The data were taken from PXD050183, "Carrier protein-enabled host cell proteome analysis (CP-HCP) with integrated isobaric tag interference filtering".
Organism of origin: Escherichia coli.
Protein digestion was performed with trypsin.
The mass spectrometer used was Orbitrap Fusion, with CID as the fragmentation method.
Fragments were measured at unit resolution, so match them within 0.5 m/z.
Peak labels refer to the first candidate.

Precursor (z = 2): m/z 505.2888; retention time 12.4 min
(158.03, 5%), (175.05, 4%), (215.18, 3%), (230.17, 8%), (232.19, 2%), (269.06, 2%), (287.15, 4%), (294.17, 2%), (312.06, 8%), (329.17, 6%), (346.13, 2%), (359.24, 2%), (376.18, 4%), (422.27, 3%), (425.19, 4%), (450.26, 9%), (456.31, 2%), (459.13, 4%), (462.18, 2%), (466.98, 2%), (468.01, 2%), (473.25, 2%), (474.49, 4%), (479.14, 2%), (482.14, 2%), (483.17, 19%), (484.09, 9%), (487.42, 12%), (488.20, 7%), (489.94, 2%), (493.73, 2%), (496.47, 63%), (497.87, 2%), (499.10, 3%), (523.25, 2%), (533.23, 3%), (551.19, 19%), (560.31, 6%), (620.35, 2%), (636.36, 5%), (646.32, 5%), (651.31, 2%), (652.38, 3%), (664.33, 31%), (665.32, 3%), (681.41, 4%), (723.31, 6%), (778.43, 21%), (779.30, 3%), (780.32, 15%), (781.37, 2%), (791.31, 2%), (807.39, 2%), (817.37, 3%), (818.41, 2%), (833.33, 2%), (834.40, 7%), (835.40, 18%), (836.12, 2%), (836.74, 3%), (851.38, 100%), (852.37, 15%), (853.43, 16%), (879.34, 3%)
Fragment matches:
y1 +R: 175.05
y2 +G: 232.19
y3 +N: 346.13
y4 +L: 459.13
y4 2+: 230.17
y5 +T: 560.31
y6 +Y: 723.31
b1 +(tmt)-G: 287.15
b2 +Y: 450.26
b3 +T: 551.19
b4 +L: 664.33
b5 +N: 778.43
b6 +G: 835.40
y1-NH3: 158.03
y3-NH3: 329.17
b3-H2O: 533.23
b4-H2O: 646.32
b6-H2O: 817.37
a2: 422.27
a3: 523.25
a4: 636.36
a6: 807.39
precursor-H2O 2+: 496.47
b4 iso1: 665.32
b5 iso1: 779.30
Suggested sequence: (tmt)-GYTLNGR
Reliability: 0.99
Mods: a TMT 6/10/11-plex tag on the N-terminus
Molecular formula: C41[13C]4H73N12[15N]O13
Theoretical neutral mass: 1008.5555 Da
Error: +7.4 ppm
Cleavages seen: 6 of 6
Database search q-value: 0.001
Protein match: Protein GrpE (grpE, Q7ABI1)
Position in protein: 177-183